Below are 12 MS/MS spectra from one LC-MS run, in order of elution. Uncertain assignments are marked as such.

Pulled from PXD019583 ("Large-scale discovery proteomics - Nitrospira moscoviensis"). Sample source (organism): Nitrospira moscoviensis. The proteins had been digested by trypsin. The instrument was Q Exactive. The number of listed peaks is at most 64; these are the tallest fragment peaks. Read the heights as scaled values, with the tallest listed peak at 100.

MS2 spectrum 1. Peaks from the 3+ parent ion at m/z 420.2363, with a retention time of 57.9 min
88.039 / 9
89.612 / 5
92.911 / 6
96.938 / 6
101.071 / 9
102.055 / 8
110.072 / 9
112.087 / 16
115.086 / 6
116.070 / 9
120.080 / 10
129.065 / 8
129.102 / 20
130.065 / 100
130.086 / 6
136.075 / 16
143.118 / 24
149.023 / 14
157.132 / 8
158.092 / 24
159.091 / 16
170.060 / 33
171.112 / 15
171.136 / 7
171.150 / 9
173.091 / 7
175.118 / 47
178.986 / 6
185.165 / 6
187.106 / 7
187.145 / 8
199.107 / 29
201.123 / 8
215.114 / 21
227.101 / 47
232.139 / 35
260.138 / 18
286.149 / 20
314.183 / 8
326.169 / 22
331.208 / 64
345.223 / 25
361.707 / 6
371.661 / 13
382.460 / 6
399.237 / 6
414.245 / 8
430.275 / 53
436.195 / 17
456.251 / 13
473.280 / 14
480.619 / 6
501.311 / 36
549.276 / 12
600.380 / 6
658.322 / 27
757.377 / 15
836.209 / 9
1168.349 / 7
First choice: KWDLDVAVVGR with an M+1 precursor [confident, 99%]
Ions assigned: 331.208 (y3); 430.275 (y4); 175.118 (y1); 501.311 (y5); 232.139 (y2); 658.322 (b5); 158.092 (b2^2+); 215.114 (y2-NH3); 159.091 (W immonium); 112.087 (R-NH3 immonium); 757.377 (b6); 88.039 (D immonium); 314.183 (y3-NH3); 600.380 (y6)

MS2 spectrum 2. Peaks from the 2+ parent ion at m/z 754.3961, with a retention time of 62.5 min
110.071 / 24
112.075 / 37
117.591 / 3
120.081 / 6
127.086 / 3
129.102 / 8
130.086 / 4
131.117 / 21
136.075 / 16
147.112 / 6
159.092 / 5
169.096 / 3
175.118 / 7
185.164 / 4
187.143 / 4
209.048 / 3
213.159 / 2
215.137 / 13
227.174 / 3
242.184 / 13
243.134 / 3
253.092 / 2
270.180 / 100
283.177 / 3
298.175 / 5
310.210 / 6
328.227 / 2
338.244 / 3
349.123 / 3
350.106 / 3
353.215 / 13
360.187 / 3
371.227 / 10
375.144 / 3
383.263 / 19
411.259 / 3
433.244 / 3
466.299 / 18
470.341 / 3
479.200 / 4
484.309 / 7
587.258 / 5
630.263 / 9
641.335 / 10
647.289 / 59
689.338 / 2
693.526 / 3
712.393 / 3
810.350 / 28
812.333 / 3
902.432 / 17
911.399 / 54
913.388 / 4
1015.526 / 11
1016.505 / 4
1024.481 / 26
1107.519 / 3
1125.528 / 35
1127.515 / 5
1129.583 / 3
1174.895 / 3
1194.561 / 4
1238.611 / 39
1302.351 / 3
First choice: IK[Formyl]LTLTYPASC[Carbamidomethyl]GR [probable, 85%] or [Formyl]-IKLTLTYPASC[Carbamidomethyl]GR [unlikely, 5%]
Ions assigned for the leading candidate: 270.180 (b2); 647.289 (y6); 911.399 (y8); 1238.611 (y11); 1125.528 (y10); 810.350 (y7); 1024.481 (y9); 383.263 (b3); 466.299 (b4-H2O); 136.075 (Y immonium); 353.215 (internal-K[Formyl]LT-H2O); 242.184 (a2); 215.137 (internal-LT); 371.227 (internal-K[Formyl]LT); 630.263 (y6-NH3); 484.309 (b4); 175.118 (y1); 187.143 (internal-LT-CO); 479.200 (y4); 375.144 (y3-NH3); 1107.519 (y10-H2O); 169.096 (internal-PA); 689.338 (y12-NH3^2+)

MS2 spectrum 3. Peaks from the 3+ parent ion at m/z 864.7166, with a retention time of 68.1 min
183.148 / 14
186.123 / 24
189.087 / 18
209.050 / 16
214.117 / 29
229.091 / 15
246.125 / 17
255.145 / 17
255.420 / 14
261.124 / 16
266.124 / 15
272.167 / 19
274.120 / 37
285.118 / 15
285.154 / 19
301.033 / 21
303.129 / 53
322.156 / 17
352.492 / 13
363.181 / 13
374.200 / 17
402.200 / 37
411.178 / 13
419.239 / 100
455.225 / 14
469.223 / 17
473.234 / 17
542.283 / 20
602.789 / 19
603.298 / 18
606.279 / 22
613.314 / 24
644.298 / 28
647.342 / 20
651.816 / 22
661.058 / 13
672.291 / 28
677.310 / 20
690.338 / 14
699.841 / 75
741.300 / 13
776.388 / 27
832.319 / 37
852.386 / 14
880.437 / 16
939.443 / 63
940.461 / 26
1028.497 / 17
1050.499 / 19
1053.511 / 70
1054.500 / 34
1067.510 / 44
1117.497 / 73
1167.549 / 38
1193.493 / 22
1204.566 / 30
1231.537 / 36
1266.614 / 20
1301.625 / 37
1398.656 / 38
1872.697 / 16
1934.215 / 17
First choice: LC[Carbamidomethyl]FNHC[Carbamidomethyl]PYTPPHQYELDFPR with an M+1 precursor [confident, 99%]
Ions assigned: 419.239 (y3); 699.841 (y11^2+); 939.443 (y7); 1067.510 (y8); 1398.656 (y11); 1301.625 (y10); 274.120 (b2); 832.319 (b6); 1204.566 (y9); 672.291 (b5); 644.298 (a5); 776.388 (y6); 1193.493 (b9); 647.342 (y5); 602.789 (y9^2+); 1050.499 (y8-NH3); 272.167 (y2); 246.125 (a2); 473.234 (internal-LDFP); 255.145 (y2-NH3); 880.437 (y14^2+); 261.124 (internal-PY); 266.124 (internal-HQ)

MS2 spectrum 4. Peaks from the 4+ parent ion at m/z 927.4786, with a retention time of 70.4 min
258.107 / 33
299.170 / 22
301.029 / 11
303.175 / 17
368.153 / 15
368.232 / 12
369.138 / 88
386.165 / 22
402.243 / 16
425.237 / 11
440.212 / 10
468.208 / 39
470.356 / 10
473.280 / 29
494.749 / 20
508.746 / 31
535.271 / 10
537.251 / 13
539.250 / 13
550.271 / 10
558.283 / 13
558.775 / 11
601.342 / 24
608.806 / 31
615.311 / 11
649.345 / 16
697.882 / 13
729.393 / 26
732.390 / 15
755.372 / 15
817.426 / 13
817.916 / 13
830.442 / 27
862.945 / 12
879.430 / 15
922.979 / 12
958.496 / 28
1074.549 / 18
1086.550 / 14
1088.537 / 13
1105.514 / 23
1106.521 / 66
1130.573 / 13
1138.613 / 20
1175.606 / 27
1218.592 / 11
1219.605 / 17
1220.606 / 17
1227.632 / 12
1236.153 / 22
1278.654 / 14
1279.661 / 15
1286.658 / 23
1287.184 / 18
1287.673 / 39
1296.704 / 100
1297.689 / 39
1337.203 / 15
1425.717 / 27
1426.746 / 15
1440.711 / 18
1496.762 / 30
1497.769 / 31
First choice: QEQVAVQNHVTPVVETIAQHAEPIQQTQQAVQR with an M+2 precursor [probable, 85%] or QEQVAVQN[Deamidated]HVTPVVETIAQHAEPIQQTQQAVQR with an M+1 precursor [unlikely, 10%]
Ions assigned for the leading candidate: 1296.704 (y11); 369.138 (b3-NH3); 468.208 (b4-NH3); 258.107 (b2); 508.746 (b9-H2O^2+); 608.806 (b11-H2O^2+); 1497.769 (y13 13C); 1496.762 (y13); 473.280 (y4); 958.496 (y8); 830.442 (y7); 1425.717 (y12); 729.393 (y6); 601.342 (y5); 1286.658 (y23^2+); 299.170 (internal-QVA); 386.165 (b3); 1236.153 (y22^2+); 303.175 (y2); 649.345 (y17^3+); 402.243 (y3); 1279.661 (y11-NH3); 368.153 (b3-H2O); 879.430 (b8-H2O); 1086.550 (y9); 817.426 (y14^2+); 558.283 (b10-H2O^2+); 539.250 (b5-NH3); 1088.537 (y19^2+); 1227.632 (y22-NH3^2+); 425.237 (internal-PVVE); 558.775 (b10-NH3^2+); 535.271 (y9-NH3^2+)

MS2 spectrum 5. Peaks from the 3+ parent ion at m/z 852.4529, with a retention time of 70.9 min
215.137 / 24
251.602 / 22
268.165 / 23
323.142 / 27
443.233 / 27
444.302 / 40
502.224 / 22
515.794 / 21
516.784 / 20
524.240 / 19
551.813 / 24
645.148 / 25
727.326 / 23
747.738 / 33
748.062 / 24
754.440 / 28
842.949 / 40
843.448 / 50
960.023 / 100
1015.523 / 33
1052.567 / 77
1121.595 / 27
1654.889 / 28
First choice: ALEHGQPAAGDRPVPLEFLLPNGR with an M+1 precursor [possible, 60%]
Ions assigned: 960.023 (y18^2+); 1052.567 (y20^2+); 1015.523 (y19-NH3^2+); 754.440 (y13^2+); 323.142 (internal-HGQ); 443.233 (y4); 524.240 (b11^2+)

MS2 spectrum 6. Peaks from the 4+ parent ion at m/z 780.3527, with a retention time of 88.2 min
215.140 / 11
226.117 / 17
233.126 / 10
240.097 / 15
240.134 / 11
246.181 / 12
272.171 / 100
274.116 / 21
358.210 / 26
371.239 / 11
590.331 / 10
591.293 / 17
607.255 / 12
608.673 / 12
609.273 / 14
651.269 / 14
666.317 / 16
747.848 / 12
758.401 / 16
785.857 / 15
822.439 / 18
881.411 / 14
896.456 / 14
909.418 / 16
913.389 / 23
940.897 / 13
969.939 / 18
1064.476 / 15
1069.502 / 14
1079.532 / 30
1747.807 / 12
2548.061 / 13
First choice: GMGPM[Oxidation]AHEEREQTLNQLLVEMDGFDPR with an M+2 precursor [unlikely, 30%] or GM[Oxidation]GPMAHEEREQTLNQLLVEMDGFDPR with an M+2 precursor [unlikely, 25%]
Ions assigned for the leading candidate: 272.171 (y2); 913.389 (b16^2+); 969.939 (b17^2+); 591.293 (y5); 609.273 (b16^3+)

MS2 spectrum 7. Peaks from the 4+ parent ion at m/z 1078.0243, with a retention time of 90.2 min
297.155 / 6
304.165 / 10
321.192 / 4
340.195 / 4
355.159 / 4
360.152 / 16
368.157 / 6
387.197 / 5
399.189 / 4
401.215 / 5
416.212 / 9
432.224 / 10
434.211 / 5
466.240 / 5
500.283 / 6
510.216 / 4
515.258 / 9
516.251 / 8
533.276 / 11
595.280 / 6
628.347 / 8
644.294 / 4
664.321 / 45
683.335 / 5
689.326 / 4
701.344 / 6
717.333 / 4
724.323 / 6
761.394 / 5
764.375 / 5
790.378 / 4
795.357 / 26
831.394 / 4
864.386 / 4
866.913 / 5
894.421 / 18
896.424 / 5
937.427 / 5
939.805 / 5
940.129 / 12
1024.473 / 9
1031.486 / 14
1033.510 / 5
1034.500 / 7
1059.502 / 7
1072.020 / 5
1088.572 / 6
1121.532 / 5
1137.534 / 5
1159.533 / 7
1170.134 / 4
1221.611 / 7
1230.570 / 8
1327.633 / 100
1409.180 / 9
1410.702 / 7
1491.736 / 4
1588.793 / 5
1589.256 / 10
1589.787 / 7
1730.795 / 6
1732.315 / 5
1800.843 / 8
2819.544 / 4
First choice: FGVQTIDSVGQPFDPAAHQAVTQIASDTVPAQHVAEEYQR with an M+1 precursor [likely, 65%] or FGVQTIDSVGQPFDPAAHQ[Deamidated]AVTQIASDTVPAQHVAEEYQR [unlikely, 10%] or FGVQTIDSVGQ[Deamidated]PFDPAAHQAVTQIASDTVPAQHVAEEYQR [unlikely, 5%]
Ions assigned for the leading candidate: 1327.633 (y11); 664.321 (y11^2+); 795.357 (y6); 894.421 (y7); 360.152 (internal-PFD); 1031.486 (y8); 533.276 (b5); 304.165 (b3); 432.224 (b4); 1409.180 (y26^2+); 515.258 (b5-H2O); 1230.570 (y10); 516.251 (y8^2+); 628.347 (b6-H2O); 1800.843 (y16); 1159.533 (y9); 1589.787 (b15 13C); 1059.502 (y29^3+); 1221.611 (y34^3+); 595.280 (y4); 297.155 (internal-PAQ); 724.323 (y5); 764.375 (y13^2+); 1072.020 (y19^2+); 466.240 (y3); 1588.793 (b15); 939.805 (y26^3+); 761.394 (b7); 434.211 (internal-PAQH); 355.159 (internal-DPAA); 1491.736 (b14); 831.394 (b8-NH3)

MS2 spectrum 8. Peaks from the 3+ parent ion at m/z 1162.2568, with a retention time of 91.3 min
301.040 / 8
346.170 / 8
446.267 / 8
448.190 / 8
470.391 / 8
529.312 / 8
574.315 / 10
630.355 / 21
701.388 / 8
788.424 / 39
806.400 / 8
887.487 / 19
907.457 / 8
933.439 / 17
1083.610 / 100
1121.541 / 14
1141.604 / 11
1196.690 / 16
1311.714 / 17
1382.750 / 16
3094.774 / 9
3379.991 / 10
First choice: KSDASVAFSDIGPTAGAGN[Deamidated]GPSLADLPVVSAPSGTLR with an M+1 precursor [likely, 70%] or KSDASVAFSDIGPTAGAGNGPSLADLPVVSAPSGTLR with an M+2 precursor [unlikely, 20%]
Ions assigned for the leading candidate: 1083.610 (y11); 788.424 (y8); 630.355 (y6); 887.487 (y9); 1311.714 (y13); 1196.690 (y12); 1382.750 (y14); 1121.541 (b11); 806.400 (b8); 446.267 (y4); 701.388 (y7)

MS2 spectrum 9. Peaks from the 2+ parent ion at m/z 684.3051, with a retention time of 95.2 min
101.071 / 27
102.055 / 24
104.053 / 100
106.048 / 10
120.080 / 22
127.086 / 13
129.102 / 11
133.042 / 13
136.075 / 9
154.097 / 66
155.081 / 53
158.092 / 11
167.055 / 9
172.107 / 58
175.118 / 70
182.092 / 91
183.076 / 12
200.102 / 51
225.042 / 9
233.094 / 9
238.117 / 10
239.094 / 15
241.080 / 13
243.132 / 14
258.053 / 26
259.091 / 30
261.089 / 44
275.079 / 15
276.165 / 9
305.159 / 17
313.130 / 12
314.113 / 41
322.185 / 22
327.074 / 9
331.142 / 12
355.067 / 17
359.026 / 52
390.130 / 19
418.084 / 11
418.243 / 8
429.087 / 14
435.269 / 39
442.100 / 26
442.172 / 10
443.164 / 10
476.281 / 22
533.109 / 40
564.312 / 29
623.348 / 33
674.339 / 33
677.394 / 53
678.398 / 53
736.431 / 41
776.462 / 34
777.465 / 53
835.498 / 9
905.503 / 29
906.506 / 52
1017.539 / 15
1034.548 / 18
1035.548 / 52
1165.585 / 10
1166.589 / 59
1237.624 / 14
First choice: C[Pyro-carbamidomethyl]GGC[Carbamidomethyl]DVLFSLTR [likely, 70%]
Ions assigned: 175.118 (y1); 736.431 (y6); 533.109 (b5); 623.348 (y5); 258.053 (b3); 476.281 (y4); 120.080 (F immonium); 133.042 (C(cam) immonium); 418.084 (b4); 158.092 (y1-NH3); 835.498 (y7); 276.165 (y2)

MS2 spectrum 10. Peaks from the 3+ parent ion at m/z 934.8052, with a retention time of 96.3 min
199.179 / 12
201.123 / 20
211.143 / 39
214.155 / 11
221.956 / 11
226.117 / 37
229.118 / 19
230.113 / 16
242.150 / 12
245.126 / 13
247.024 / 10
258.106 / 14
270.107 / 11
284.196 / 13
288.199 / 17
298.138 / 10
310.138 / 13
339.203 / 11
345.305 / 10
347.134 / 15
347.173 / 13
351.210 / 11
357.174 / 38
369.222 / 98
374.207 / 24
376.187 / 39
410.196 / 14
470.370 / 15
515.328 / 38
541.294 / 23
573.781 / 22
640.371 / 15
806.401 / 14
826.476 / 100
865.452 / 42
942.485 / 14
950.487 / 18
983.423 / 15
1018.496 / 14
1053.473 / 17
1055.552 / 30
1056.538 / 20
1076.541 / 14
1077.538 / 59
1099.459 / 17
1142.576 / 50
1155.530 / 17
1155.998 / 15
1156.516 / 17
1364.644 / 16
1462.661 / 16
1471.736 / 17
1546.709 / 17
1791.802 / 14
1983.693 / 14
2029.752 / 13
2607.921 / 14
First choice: MNTEKPVFAQLAESLSNDPVDQVIR with an M+1 precursor [probable, 90%]
Ions assigned: 826.476 (y7); 1077.538 (b20-H2O^2+); 1142.576 (y10); 515.328 (y4); 1055.552 (y9); 573.781 (b10^2+); 288.199 (y2); 1471.736 (y13); 347.134 (b3); 1018.496 (b9); 347.173 (internal-FAQ)

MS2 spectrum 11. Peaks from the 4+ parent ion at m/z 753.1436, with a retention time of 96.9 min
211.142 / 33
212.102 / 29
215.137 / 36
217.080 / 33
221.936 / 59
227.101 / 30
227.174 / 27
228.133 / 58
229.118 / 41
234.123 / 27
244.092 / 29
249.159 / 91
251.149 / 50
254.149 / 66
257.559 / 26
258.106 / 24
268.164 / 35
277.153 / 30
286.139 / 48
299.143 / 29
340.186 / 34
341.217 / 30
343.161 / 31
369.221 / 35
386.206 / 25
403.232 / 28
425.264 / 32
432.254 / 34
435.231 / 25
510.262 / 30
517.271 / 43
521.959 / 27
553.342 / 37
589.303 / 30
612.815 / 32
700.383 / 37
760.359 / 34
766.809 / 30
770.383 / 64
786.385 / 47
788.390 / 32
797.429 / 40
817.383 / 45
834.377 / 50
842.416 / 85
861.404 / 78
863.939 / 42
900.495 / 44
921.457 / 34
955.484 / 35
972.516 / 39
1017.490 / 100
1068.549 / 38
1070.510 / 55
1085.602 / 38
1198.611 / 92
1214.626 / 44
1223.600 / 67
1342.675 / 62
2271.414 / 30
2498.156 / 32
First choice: NLVGADQATGAVAIGDIVQEGQTVQFHLR with an M+2 precursor [probable, 85%]
Ions assigned: 1342.675 (y11); 228.133 (b2); 1214.626 (y10); 900.495 (y7); 863.939 (y15^2+); 1068.549 (y9-NH3); 700.383 (y5); 425.264 (y3)

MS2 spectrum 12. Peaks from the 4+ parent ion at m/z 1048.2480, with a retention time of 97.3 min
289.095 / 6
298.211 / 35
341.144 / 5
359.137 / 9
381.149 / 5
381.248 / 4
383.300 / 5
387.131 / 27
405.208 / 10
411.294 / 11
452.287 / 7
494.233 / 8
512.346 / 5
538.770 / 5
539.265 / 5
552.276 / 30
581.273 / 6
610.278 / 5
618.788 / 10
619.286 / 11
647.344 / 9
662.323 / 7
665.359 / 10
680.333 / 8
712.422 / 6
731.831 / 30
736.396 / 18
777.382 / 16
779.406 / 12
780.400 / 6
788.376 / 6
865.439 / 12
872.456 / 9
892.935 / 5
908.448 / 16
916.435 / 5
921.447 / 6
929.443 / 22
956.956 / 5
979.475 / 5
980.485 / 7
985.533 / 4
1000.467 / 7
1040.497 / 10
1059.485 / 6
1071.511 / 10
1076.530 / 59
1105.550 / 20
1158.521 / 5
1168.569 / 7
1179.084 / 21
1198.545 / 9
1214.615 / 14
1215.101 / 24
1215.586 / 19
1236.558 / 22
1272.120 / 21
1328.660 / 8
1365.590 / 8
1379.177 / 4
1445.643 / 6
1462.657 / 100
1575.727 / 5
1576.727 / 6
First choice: GADHISVVEYSGSETLDAFIPSAGGPYRLPGDYVYSNQR with an M+2 precursor [confident, 99%]
Ions assigned: 929.443 (y7); 1272.120 (y23^2+); 1179.084 (y21^2+); 1105.550 (y20^2+); 1215.586 (b12); 908.448 (b9); 1214.615 (y22^2+); 779.406 (b8); 1040.497 (y19-NH3^2+); 1071.511 (b10); 1198.545 (y10); 1328.660 (y24^2+); 494.233 (b5); 680.333 (b7); 662.323 (b7-H2O); 1000.467 (y18^2+); 921.447 (y16^2+); 581.273 (b6); 892.935 (y15^2+); 1158.521 (b11); 916.435 (b18^2+); 956.956 (y17^2+); 381.149 (b4); 1379.177 (y25^2+)